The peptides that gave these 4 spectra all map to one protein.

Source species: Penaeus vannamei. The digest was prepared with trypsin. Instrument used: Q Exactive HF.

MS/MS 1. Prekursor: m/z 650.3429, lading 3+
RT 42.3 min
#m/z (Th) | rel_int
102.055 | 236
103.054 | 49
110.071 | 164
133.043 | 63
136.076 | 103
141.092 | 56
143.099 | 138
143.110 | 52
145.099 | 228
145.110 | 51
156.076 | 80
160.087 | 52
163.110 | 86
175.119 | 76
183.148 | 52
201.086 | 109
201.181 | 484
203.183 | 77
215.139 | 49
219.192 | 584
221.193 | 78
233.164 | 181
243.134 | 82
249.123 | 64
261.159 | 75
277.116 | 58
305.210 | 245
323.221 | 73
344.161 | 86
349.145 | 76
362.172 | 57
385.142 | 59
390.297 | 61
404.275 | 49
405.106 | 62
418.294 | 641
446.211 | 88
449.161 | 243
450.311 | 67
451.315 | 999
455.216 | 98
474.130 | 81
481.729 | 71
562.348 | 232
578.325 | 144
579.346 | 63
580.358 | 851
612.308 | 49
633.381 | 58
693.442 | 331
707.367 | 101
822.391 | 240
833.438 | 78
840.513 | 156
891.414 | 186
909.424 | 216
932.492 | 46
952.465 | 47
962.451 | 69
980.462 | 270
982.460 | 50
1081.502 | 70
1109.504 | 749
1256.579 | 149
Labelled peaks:
  451.315 y1
  580.358 y2
  693.442 y3
  840.513 y4
  418.294 b1
  578.325 b2
  707.367 b3
  822.391 b4
  909.424 b5
  980.462 b6
  1109.504 b7
  1256.579 b8
  562.348 y2-H2O
  891.414 b5-H2O
  962.451 b6-H2O
  390.297 a1
  952.465 a6
  1081.502 a7
  201.086 int AE
  215.139 int LE-CO
  233.164 int FL-CO
  243.134 int LE
  249.123 int EF-CO
  261.159 int FL
  277.116 int EF
  405.106 int C(cam)ED
  102.055 imm. E
  133.043 imm. C(cam)
  305.210 whole tag
Top candidate: (itraq8)-IC(cam)EDSAEFLEK(itraq8)
Assignment confidence: near certain

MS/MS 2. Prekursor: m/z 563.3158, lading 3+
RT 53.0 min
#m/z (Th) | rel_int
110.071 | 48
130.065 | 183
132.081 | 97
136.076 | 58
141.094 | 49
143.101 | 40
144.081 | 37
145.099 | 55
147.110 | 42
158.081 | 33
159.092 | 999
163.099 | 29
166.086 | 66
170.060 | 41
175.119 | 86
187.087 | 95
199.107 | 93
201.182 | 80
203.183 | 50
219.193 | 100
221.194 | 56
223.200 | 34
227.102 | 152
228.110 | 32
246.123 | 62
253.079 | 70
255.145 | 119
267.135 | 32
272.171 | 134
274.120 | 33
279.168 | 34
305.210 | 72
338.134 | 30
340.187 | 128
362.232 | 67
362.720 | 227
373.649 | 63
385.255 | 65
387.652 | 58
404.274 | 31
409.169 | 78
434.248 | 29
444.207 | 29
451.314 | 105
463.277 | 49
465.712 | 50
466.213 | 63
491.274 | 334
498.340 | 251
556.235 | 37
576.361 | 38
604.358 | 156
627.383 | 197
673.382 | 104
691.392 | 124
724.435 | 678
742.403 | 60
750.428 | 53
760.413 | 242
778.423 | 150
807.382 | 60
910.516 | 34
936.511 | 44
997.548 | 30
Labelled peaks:
  175.119 y1
  272.171 y2
  385.255 y3
  498.340 y4
  627.383 y5
  724.435 y6
  362.720 y6^2+
  910.516 y7
  997.548 y8
  362.232 b1
  491.274 b2
  604.358 b3
  691.392 b4
  778.423 b5
  255.145 y2-NH3
  673.382 b4-H2O
  760.413 b5-H2O
  463.277 a2
  576.361 a3
  750.428 a5
  199.107 int PE-CO
  227.102 int PE
  246.123 int SW-CO
  274.120 int SW
  340.187 int PEL
  159.092 imm. W
  305.210 whole tag
Top candidate: (itraq8)-GELSSWPELLPR
Assignment confidence: near certain

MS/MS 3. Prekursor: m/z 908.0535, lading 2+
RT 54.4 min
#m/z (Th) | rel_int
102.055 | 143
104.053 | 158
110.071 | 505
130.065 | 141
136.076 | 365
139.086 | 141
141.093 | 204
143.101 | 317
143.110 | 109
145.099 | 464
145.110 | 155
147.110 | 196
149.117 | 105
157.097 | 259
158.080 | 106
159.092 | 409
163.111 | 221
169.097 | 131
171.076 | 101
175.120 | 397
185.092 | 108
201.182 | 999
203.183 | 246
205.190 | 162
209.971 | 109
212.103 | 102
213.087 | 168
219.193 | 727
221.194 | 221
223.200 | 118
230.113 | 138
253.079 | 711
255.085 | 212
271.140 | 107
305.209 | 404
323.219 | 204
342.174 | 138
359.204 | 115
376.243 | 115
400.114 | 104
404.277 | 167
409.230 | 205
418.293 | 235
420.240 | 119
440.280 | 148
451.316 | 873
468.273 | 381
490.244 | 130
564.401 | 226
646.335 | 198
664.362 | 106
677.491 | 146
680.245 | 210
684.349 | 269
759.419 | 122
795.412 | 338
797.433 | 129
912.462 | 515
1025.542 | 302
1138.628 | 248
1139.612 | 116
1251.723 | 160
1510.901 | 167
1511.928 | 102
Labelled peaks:
  451.316 y1
  564.401 y2
  677.491 y3
  468.273 b1
  684.349 b3
  797.433 b4
  912.462 b5
  1025.542 b6
  1138.628 b7
  1251.723 b8
  440.280 a1
  102.055 imm. E
  136.076 imm. Y
Top candidate: (itraq8)-YSEIDIILLK(itraq8)
Assignment confidence: near certain

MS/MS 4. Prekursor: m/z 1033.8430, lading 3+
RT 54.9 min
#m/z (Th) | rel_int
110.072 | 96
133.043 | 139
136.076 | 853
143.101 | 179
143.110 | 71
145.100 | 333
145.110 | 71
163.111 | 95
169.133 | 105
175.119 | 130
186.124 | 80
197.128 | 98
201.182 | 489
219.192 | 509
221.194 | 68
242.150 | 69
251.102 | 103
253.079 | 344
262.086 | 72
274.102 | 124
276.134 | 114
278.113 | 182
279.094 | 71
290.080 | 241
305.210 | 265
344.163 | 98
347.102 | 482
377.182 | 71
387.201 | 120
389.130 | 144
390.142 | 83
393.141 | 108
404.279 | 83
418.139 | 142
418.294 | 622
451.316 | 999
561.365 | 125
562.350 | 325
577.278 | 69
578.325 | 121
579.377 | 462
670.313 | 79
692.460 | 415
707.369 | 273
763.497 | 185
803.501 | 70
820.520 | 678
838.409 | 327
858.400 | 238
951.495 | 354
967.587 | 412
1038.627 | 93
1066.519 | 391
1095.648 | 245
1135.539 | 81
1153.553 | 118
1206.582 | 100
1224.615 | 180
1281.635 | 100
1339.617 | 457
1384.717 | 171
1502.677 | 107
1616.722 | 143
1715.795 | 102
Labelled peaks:
  451.316 y1
  579.377 y2
  692.460 y3
  763.497 y4
  820.520 y5
  967.587 y6
  1038.627 y7
  1095.648 y8
  1384.717 y10
  418.294 b1
  578.325 b2
  707.369 b3
  838.409 b4
  951.495 b5
  1066.519 b6
  1153.553 b7
  1339.617 b9
  1502.677 b10
  1616.722 b11
  1715.795 b12
  561.365 y2-H2O
  562.350 y2-NH3
  1135.539 b7-H2O
  1206.582 b8-H2O
  242.150 int LQ
  262.086 int C(cam)E-CO
  274.102 int DSA
  276.134 int GAF
  278.113 int YN
  290.080 int C(cam)E
  347.102 int C(cam)EG
  377.182 int YNV
  389.130 int DSAD
  393.141 int DYN
  418.139 int C(cam)EGA
  133.043 imm. C(cam)
  136.076 imm. Y
  305.210 whole tag
Top candidate: (itraq8)-LC(cam)EMLDSADYNVC(cam)EGAFGALQK(itraq8)
Assignment confidence: near certain

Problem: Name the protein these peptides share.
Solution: Transportin-1 (C7M84_005641, A0A423THF9).

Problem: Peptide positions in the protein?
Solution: GELSSWPELLPR (177-188), LCEMLDSADYNVCEGAFGALQK (189-210), ICEDSAEFLEK (211-221), YSEIDIILLK (365-374).

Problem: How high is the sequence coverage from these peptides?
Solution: 55/976 residues (6%).